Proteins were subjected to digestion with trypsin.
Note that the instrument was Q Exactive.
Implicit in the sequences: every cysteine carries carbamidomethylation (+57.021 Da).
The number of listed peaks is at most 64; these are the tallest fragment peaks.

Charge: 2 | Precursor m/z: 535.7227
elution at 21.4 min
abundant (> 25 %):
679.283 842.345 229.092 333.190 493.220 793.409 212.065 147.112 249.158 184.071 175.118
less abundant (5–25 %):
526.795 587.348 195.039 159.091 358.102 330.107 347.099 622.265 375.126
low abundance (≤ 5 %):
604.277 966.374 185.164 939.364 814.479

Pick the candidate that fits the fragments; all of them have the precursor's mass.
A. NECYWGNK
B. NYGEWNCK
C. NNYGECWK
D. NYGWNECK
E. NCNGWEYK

Option C, NNYGECWK. Matching b and y ions: 1 for A, 1 for B, 7 for C, 1 for D and 1 for E.

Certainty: 0.99
Interpreted peaks: 147.112 -> y1 | 159.091 -> imm(W) | 212.065 -> b2-NH3 | 229.092 -> b2 | 333.190 -> y2 | 347.099 -> int. GEC | 375.126 -> b3-NH3 | 493.220 -> y3 | 622.265 -> y4 | 679.283 -> y5 | 842.345 -> y6 | 939.364 -> y7-NH3